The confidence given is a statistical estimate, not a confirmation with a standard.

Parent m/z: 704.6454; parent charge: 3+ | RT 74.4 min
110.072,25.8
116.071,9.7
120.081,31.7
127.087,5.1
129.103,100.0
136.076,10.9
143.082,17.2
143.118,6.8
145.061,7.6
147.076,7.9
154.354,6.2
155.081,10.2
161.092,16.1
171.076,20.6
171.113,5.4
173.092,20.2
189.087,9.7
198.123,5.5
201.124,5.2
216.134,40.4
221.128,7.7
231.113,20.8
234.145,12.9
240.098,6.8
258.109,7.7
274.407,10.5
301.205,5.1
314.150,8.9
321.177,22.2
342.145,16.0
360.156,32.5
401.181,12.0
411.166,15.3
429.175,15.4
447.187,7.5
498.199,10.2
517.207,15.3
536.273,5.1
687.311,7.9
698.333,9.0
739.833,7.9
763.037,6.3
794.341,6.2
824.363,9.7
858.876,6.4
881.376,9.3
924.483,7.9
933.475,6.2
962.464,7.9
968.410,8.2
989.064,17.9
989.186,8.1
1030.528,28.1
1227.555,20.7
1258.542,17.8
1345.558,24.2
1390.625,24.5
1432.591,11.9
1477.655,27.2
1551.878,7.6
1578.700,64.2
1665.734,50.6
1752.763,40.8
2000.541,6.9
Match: (pyro)-QFTSSTSYNRGDSTFESKS - 99%
Share of listed intensity explained: 49%; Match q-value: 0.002; Measured neutral mass: 2110.914 Da
Fragment annotation: 234.145 y2, 321.177 y3, 161.092 y3(2+), 698.333 y6, 1227.555 y11, 1390.625 y12, 1477.655 y13, 1578.700 y14, 1665.734 y15, 1752.763 y16, 360.156 b3, 447.187 b4, 216.134 y2-18, 824.363 y15-18(2+), 342.145 b3-18, 429.175 b4-18, 231.113 a2, 171.076 internal TS-18, 189.087 internal TS, 120.081 imm(F), 136.076 imm(Y)

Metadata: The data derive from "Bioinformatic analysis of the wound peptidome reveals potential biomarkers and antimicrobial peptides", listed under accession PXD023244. The sample is from Homo sapiens. Wound fluid mixed with 8 M urea plus RapiGest, 30 kDa cut-off filtration, filtrate peptides analysed by C18 nanoLC-MS/MS on Orbitrap Fusion or Q Exactive HF-X, top-20 data-dependent acquisition, label free. Experimental condition: material: wound fluid; method: Q Exactive HF-X, label free, data-dependent acquisition. Sample preparation did not include digestion with a protease.